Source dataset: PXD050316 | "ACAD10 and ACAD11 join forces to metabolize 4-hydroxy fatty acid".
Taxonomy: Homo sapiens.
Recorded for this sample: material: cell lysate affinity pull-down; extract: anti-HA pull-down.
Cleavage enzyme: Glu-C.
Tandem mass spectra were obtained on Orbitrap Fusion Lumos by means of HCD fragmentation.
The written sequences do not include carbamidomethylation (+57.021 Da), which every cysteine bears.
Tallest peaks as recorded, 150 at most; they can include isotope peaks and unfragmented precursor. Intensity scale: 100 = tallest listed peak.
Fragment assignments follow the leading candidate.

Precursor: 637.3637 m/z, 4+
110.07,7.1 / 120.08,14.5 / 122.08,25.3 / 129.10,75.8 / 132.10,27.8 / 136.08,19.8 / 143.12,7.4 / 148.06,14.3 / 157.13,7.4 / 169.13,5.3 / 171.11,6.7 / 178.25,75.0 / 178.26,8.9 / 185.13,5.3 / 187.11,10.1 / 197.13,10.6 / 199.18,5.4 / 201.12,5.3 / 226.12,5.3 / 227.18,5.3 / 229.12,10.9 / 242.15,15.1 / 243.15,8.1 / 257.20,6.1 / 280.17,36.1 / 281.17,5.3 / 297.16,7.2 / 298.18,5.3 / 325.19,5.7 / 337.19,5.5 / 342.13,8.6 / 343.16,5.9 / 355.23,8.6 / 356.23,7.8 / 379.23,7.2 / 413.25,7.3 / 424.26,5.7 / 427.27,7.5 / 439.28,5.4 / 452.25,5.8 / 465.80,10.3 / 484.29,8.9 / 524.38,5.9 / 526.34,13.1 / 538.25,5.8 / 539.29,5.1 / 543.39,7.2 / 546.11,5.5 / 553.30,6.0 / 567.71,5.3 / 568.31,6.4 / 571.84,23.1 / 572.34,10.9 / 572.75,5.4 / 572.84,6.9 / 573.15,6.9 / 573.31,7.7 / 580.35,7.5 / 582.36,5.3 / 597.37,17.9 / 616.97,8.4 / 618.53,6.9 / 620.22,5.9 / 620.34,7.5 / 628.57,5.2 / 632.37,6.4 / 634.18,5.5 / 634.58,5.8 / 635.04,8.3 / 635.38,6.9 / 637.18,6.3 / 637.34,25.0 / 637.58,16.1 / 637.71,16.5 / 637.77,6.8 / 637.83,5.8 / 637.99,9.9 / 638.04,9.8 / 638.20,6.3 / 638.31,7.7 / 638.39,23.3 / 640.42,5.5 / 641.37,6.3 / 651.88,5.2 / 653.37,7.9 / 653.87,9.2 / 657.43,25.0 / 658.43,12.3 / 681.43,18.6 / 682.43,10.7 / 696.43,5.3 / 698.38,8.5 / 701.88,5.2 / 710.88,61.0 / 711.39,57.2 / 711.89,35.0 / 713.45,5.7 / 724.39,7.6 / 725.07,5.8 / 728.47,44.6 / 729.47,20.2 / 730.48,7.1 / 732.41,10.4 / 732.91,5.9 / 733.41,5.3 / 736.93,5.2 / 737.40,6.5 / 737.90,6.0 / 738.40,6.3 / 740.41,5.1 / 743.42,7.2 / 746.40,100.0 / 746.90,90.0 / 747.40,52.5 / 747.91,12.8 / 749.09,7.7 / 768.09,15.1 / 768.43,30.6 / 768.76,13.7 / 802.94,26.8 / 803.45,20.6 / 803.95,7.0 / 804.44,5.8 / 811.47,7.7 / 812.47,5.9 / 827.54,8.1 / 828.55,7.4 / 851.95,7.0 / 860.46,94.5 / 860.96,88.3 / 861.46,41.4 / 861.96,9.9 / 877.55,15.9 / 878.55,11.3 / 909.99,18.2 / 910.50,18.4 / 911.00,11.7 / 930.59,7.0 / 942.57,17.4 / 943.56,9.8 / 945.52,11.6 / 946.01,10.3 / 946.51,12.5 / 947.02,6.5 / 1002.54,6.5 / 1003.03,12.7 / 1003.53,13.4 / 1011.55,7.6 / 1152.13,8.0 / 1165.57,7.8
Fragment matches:
  746.40 b13²⁺
  860.46 b15²⁺
  746.90 b13²⁺ iso1
  860.96 b15²⁺ iso1
  129.10 b2²⁺
  710.88 b12²⁺
  711.39 b12²⁺ iso1
  747.40 b13²⁺ iso2
  728.47 y7
  861.46 b15²⁺ iso2
  711.89 b12²⁺ iso2
  768.43 b21³⁺ iso1
  132.10 y1
  802.94 b14²⁺
  657.43 y6
  571.84 b10²⁺
  803.45 b14²⁺ iso1
  729.47 y7 iso1
  136.08 immonium Y
  910.50 b16²⁺ iso1
  909.99 b16²⁺
  942.57 y9
  768.09 b21³⁺
  768.76 b21³⁺ iso2
  747.91 b13²⁺ iso3
  946.51 b17²⁺ iso2
  658.43 y6 iso1
  911.00 b16²⁺ iso2
  945.52 b17²⁺
  229.12 internal LD
  572.34 b10²⁺ iso1
  946.01 b17²⁺ iso1
  465.80 b8²⁺
  861.96 b15²⁺ iso3
  943.56 y9 iso1
  653.87 b11²⁺ iso1
  827.54 y8
  243.15 internal NK
  653.37 b11²⁺
  356.23 internal NKI
  749.09 b20³⁺
  427.27 internal ANKI
  157.13 internal LA-CO
  143.12 internal VA-CO
  828.55 y8 iso1
  413.25 internal VANK
  543.39 y5
  730.48 y7 iso2
  851.95 b15-NH3²⁺
  930.59 b8
  803.95 b14²⁺ iso2
  572.84 b10²⁺ iso2
  171.11 internal VA
  947.02 b17²⁺ iso3
  737.40 b13-H2O²⁺
  1002.54 b18²⁺
  738.40 b13-H2O²⁺ iso2
  257.20 b2
  737.90 b13-H2O²⁺ iso1
  804.44 b14²⁺ iso3
  201.12 internal LD-CO
  185.13 internal LA
  227.18 y2-H2O
  701.88 b12-H2O²⁺
  740.41 y20³⁺
Peptide: KKAYVRLAPDYDALDVANKIGII - almost certain
Modified residues: none; Formula: C117H192N30O33; Calculated mass: 2545.4268 Da; Precursor error: -0.4 ppm; Explained intensity: 62%; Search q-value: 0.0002; From protein: Large ribosomal subunit protein uL23 (RPL23A, P62750); Protein's organism: Homo sapiens; Measured neutral mass: 2545.426 Da